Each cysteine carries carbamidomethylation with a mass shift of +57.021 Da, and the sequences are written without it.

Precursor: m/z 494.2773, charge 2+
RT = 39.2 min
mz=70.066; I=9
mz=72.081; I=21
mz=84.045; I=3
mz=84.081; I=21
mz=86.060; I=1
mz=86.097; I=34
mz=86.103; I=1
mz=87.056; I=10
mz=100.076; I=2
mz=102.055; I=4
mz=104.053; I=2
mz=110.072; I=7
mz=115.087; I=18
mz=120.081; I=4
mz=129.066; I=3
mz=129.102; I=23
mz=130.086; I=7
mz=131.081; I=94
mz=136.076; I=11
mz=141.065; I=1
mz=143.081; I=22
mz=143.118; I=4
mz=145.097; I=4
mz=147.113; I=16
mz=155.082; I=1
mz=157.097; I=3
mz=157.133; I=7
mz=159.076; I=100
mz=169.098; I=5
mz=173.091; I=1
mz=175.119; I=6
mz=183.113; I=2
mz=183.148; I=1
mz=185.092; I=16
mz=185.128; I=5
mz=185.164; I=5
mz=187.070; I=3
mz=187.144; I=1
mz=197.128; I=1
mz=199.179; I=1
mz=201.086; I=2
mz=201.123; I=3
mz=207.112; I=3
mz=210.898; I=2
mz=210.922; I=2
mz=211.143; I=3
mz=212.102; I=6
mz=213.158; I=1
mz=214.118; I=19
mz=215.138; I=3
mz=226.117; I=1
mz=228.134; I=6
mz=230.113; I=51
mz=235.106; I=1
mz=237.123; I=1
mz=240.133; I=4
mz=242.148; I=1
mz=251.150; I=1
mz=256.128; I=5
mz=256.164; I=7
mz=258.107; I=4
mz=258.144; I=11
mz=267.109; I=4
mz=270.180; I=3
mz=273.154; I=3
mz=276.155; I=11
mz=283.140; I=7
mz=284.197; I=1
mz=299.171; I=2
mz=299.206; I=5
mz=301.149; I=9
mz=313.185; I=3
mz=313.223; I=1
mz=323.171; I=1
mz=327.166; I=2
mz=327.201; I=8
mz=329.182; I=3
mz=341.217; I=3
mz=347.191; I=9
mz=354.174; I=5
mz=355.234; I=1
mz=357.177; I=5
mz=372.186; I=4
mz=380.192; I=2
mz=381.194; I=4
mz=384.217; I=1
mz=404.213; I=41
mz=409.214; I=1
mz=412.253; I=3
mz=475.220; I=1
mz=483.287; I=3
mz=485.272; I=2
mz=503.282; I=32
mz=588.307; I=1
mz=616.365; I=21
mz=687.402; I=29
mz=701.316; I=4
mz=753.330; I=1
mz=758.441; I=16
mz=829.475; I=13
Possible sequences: {"SAAAALVGAEK": "confident"}
Mods: none | Molecular formula: C42H74N12O15 | Theoretical neutral mass: 986.5397 Da | Error: +0.4 ppm | Precursor neutral mass: 986.540 Da | Order taken from the database: S1-A2
Peak annotations:
y1	147.113
y2	276.155
y3	347.191
y4	404.213
y5	503.282
y6	616.365
y7	687.402
y8	758.441
y9	829.475
b2	159.076
b3	230.113
b4	301.149
b5	372.186
b6	485.272
y1-H2O	129.102
y1-NH3	130.086
y2-H2O	258.144
y3-H2O	329.182
b2-H2O	141.065
b3-H2O	212.102
b4-H2O	283.140
b5-H2O	354.174
a2	131.081
a4	273.154
int(AA-CO)	115.087
int(GA)	129.066
int(AA)	143.081
int(VG)	157.097
int(AL-CO)	157.133
int(AE-CO)	173.091
int(AL)	185.128
int(LV-CO)	185.164
int(AE)	201.086
int(LV)	213.158
int(AAA)	214.118
int(VGA)	228.134
int(AAL)	256.164
int(GAE)	258.107
int(LVG)	270.180
int(ALV)	284.197
int(AAAL)	327.201
int(ALVG)	341.217
int(AALV)	355.234
int(VGAE)	357.177
V immonium	72.081
E-H2O immonium	84.045
K-NH3 immonium	84.081
L/I immonium	86.097
E immonium	102.055

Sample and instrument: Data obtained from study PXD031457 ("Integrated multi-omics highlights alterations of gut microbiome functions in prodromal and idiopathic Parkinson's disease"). Conditions of this sample: organism: human gut metagenome; material: feces. Digested with trypsin. Instrument | Q Exactive HF.